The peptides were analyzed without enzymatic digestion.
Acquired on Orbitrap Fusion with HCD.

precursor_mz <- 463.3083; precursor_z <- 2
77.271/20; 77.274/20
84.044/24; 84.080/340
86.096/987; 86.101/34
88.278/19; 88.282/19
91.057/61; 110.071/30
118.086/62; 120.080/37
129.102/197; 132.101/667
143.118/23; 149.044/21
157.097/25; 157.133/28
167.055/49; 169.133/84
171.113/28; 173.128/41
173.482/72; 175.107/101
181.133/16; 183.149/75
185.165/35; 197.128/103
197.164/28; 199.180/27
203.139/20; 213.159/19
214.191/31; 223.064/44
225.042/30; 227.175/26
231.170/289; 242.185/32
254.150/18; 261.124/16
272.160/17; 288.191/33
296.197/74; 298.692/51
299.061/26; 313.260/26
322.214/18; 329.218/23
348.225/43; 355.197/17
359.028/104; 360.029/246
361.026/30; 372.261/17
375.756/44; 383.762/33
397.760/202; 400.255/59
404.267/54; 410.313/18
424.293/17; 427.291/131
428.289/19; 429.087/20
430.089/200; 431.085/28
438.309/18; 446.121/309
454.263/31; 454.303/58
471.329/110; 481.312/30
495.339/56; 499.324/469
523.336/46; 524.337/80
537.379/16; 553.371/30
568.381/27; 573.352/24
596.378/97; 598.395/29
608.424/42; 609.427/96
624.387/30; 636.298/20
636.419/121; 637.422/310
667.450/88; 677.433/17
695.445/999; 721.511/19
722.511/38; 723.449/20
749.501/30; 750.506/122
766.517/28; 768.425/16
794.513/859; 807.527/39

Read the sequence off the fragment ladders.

Precursor m/z 463.3083, charge 2+, neutral mass 924.602 Da.

Starting from water plus a proton (19.018), the y series reads from the C-terminus:
y1 132.101: +113.083 = L/I
y2 231.170: +99.069 = V
y4 427.291: +196.121 = a gap (could be P + V, in either order)
From: last y ion; to: whole peptide (MH+); difference: 498.32 = a stretch that the mass alone does not identify

b series, read from the N-terminus, starting from a proton (1.007):
b2 242.185: +241.178 = a gap (could be K + L/I, in either order)
b3 329.218: +87.033 = S
b4 400.255: +71.037 = A
b5 499.324: +99.069 = V
b6 596.378: +97.054 = P
b7 695.445: +99.067 = V
b8 794.513: +99.068 = V
Gap between the last b ion and the whole peptide (MH+, less water): 113.09 = L/I

From these steps alone: (241.178 Da)SAVPVVL. L = Leu or Ile.

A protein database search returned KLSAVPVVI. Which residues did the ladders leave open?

The gap of 241.178 is KL, calculated 241.179.
The whole peptide comes to 924.601 Da, against 924.602 measured.

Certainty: 0.99
Fragment ions: {"84.080": "imm. K-NH3", "86.096": "imm. L/I", "132.101": "y1", "143.118": "AV-CO internal", "169.133": "VP-CO internal", "171.113": "AV internal", "197.128": "VP internal", "213.159": "y2-H2O", "214.191": "a2", "231.170": "y2", "242.185": "b2", "254.150": "LSA-H2O internal", "272.160": "LSA internal", "296.197": "VPV internal", "298.692": "b6^2", "329.218": "b3", "348.225": "b7^2", "355.197": "SAVP internal", "372.261": "a4", "397.760": "b8^2", "400.255": "b4", "427.291": "y4", "454.303": "p-H2O^2", "471.329": "a5", "481.312": "b5-H2O", "499.324": "b5", "568.381": "a6", "596.378": "b6", "667.450": "a7", "677.433": "b7-H2O", "695.445": "b7", "766.517": "a8", "794.513": "b8"}